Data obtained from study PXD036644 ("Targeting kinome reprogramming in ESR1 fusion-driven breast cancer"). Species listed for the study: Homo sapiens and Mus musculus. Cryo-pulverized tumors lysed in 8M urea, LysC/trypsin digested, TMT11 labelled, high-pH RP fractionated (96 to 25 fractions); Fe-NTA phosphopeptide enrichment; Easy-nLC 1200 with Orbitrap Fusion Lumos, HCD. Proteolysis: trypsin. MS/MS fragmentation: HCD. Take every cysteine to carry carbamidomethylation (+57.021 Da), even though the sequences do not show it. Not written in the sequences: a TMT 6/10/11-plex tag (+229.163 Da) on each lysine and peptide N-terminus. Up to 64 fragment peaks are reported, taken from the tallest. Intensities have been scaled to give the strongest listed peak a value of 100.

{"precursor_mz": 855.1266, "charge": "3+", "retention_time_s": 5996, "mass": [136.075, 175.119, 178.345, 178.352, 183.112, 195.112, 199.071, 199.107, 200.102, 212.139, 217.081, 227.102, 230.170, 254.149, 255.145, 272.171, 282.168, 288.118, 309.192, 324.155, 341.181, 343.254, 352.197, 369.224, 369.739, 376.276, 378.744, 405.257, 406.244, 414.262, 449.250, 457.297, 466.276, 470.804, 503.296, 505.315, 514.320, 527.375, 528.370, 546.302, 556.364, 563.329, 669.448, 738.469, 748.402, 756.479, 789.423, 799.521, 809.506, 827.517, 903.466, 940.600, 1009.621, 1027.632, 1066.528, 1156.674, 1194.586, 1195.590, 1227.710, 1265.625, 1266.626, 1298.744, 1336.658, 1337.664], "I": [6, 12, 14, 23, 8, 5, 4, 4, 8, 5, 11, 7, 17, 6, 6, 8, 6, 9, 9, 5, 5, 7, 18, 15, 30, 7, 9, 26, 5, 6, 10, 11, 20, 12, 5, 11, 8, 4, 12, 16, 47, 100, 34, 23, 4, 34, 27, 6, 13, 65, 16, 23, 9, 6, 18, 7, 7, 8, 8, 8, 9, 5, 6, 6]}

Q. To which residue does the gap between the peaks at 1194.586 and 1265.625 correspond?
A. The gap is 71.039, which matches alanine (A), residue mass 71.037.

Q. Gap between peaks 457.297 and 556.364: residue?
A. That is a gap of 99.067, so it matches valine (V) (residue mass 99.068).

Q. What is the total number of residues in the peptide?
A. It contains 23 residues.

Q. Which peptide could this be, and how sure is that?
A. LGGVISAISEAAAQYNPEPPPPR (prob. 99%)

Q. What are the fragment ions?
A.
563.329,y5
827.517,b7
556.364,b4
756.479,b6
669.448,b5
789.423,y7
940.600,b8
738.469,b6-H2O
466.276,y4
352.197,y3-NH3
1066.528,y9
230.170,intact tag
903.466,y8
546.302,y5-NH3
369.224,y3
809.506,b7-H2O
528.370,a4
175.119,y1
217.081,SE internal
457.297,b3
449.250,y4-NH3
1009.621,b9-H2O
288.118,SEA internal
1266.626,y11 M+1
1265.625,y11
272.171,y2
1227.710,b11
1195.590,y10 M+1
200.102,AQ internal
227.102,PE internal
1156.674,b10
1194.586,y10
343.254,b1
1337.664,y12 M+1
799.521,a7
1336.658,y12
255.145,y2-NH3
282.168,y5^2
1027.632,b9
136.075,immonium Y
195.112,PP internal
1298.744,b12
324.155,PEP internal
199.107,PE-CO internal
199.071,SE-H2O internal

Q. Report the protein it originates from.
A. Calpain small subunit 1 (CAPNS1, P04632, Homo sapiens), residues 62 to 84; the same sequence is also encoded elsewhere (other genes: 1).

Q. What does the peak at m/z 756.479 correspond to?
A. The ion at m/z 756.479 is b6, corresponding to the first 6 residues (LGGVIS), charge 1+.

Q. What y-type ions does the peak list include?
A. y1, y2, y3, y4, y5, y7, y8, y9, y10, y11 and y12.

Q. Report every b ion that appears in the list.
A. b1, b3, b4, b5, b6, b7, b8, b9, b10, b11 and b12.